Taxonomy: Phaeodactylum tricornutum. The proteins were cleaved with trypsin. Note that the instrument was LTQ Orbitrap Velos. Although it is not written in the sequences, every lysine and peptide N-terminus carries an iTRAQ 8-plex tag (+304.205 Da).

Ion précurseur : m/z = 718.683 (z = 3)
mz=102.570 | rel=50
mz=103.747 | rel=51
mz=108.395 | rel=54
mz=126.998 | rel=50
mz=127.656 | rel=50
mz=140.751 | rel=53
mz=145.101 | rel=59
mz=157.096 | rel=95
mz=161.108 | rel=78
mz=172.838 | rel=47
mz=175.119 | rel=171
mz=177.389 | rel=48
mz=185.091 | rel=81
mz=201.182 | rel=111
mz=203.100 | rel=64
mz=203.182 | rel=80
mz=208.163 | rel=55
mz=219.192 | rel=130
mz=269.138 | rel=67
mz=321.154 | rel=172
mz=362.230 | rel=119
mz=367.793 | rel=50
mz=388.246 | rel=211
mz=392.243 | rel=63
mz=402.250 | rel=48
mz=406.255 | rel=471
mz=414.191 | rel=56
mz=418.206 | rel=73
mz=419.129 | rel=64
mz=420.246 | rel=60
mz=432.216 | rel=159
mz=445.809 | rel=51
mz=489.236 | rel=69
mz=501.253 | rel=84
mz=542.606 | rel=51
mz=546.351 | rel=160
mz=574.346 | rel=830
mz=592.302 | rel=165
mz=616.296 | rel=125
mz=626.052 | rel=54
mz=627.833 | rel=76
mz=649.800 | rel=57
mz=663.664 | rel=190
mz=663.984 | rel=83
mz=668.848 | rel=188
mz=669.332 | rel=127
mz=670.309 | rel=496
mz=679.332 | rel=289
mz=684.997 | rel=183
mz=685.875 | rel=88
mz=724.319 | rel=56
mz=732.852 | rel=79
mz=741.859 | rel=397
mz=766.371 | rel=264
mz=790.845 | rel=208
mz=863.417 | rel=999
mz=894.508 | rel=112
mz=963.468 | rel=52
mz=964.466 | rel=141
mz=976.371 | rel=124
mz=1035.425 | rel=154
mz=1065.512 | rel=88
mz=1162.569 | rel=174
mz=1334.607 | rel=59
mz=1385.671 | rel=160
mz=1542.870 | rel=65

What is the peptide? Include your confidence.
TPAPPGS(+79.97)PTTPSSSSTAAR, probability 0.99

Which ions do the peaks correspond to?
y9 863.42 | b3 574.35 | b1 406.26 | y16-H3PO4^2 741.86 | y7 679.33 | y8 766.37 | y16^2 790.85 | y12 1162.57 | y1 175.12 | y6 592.30 | y15-H3PO4 1385.67 | a3 546.35 | y9^2 432.22 | y10 964.47 | y13-H3PO4^2 616.30 | b7-H3PO4 894.51 | internal-PS-CO 157.10 | y11 1065.51 | internal-PS 185.09 | internal-PPGS(+79.97) 419.13 | internal-TT 203.10

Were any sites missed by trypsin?
Zero.